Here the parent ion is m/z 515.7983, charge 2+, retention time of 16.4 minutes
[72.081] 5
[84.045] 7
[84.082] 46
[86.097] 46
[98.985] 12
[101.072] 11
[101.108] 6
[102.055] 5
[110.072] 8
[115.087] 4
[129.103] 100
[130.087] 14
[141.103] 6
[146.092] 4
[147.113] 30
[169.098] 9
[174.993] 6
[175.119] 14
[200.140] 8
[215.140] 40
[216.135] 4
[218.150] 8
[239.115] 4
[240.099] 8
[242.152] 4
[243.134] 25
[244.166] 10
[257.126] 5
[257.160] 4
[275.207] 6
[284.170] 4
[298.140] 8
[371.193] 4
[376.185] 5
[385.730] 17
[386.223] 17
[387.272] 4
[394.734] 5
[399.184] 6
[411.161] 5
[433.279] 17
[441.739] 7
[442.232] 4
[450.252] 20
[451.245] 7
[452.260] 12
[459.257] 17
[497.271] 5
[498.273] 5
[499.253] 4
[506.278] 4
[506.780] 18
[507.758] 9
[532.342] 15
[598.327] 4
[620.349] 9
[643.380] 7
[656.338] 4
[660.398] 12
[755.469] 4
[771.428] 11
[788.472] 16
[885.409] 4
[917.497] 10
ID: IEQQVSKAK
Est. probability: 0.99
Modified residues: none
Molecular formula: C44H79N13O15
Calculated mass: 1029.5819 Da
Error: +0.2 ppm
Backbone bonds with an ion: 7 of 8
Precursor neutral mass: 1029.582 Da
Order not fixed by the main ion series: S6-K7
Fragment matches:
72.081	Imm-V
84.045	Imm-E-H2O
84.082	Imm-K-NH3
86.097	Imm-L/I
101.072	Imm-Q
101.108	Imm-K
102.055	Imm-E
129.103	y1-H2O
130.087	y1-NH3
147.113	y1
200.140	y2-H2O
215.140	a2
216.135	internal-SK
218.150	y2
243.134	b2
257.126	internal-QQ
371.193	b3
385.730	y7-H2O++
386.223	y7-NH3++
394.734	y7++
433.279	y4
450.252	y8-H2O++
459.257	y8++
499.253	b4
532.342	y5
598.327	b5
643.380	y6-NH3
660.398	y6
771.428	y7-NH3
788.472	y7
917.497	y8

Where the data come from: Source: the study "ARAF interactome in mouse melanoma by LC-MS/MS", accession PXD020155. The sample under study is from Mus musculus. Sample details: strain: NRAS-mutated mouse melanoma cells; material: cultured melanoma cells; medium: HAM F-12 with 10% fetal bovine serum; extract: anti-ARAF immunoprecipitation, on-bead tryptic digest. Digestion protease: trypsin. Tandem mass spectra were obtained on Q Exactive HF-X by means of HCD fragmentation.